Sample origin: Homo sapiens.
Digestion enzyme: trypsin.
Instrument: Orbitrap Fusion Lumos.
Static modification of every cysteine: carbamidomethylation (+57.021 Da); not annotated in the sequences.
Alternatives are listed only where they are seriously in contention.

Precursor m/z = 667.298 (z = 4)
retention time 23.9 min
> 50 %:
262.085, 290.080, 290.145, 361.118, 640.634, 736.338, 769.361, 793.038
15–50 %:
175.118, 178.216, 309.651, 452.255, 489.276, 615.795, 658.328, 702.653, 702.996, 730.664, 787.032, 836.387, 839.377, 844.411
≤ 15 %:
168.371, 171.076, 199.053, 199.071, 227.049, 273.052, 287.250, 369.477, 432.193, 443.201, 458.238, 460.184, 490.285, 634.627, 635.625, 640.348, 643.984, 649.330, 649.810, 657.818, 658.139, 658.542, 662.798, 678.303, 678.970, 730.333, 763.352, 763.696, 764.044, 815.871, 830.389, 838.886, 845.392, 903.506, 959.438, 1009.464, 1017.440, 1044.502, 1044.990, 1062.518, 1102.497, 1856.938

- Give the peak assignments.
  175.118 y1+ +R; 290.145 y2+ +D; 309.651 y5++ +GRD; 678.303 y11++; 838.886 y14++ +PHS; 640.634 y16+++ +SR; 678.970 y17+++ +D; 736.338 y19+++ +TA; 769.361 y20+++ +V; 793.038 y21+++ +A; 290.080 b2+ +CE; 361.118 b3+ +A; 460.184 b4+ +V; 262.085 a2+; 432.193 a4+; 662.798 prec-H2O++++

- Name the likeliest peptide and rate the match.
  CEAVTADSRPHSPQYPHDGRDDR
Conf.: confident

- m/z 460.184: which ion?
  Assignment for m/z 460.184: b4+, i.e. the first 4 residues (CEAV), charge 1+.

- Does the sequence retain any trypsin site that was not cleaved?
  Missed cleavage count: 1; located after R20.